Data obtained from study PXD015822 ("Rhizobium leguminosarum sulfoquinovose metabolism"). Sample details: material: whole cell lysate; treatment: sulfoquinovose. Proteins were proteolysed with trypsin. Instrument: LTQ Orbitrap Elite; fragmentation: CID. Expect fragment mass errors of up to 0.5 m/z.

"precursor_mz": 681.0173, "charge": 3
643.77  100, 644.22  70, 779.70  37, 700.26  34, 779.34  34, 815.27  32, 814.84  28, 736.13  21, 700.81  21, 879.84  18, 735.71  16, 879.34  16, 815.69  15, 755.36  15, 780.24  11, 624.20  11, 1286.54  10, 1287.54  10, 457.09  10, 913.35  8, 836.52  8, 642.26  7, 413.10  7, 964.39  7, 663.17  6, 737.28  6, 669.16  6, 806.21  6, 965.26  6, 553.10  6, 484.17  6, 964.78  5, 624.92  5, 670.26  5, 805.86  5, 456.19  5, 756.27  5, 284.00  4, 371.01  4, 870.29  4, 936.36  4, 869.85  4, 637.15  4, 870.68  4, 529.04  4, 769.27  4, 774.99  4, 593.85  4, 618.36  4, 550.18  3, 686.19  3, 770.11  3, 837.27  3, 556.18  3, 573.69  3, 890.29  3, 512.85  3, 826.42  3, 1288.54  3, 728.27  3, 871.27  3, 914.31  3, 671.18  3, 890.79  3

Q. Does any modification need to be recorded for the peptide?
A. No, none to report.

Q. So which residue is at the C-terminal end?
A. That is arginine (R).

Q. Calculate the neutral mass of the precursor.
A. (m/z − 1.00728) × 3 = 2040.030 Da.

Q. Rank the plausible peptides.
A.
1. IGLEASAIPFEPHEDLFR (99%)

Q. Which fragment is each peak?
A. 643.77 (y10(2+)); 779.70 (y13(2+)); 700.26 (y11(2+)); 815.27 (y14(2+)); 736.13 (y12(2+)); 879.84 (y15(2+)); 755.36 (b8); 624.20 (b7-H2O or y16(3+)); 1286.54 (y10); 1287.54 (y10 13C); 457.09 (y7(2+)); 913.35 (y7); 642.26 (b7); 413.10 (b4); 964.39 (y17(2+)); 484.17 (b5); 456.19 (a5); 756.27 (b8 13C); 550.18 (y4); 914.31 (y7 13C)

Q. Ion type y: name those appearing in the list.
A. y4, y7, y10, y11, y12, y13, y14, y15 and y17.

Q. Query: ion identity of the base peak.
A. m/z 643.77, ion y10(2+), the last 10 residues (PFEPHEDLFR), charge 2+.

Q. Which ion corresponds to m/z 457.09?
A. What appears at m/z 457.09 is y7(2+), namely the last 7 residues (PHEDLFR), charge 2+.

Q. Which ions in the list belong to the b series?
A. b4, b5, b7 and b8.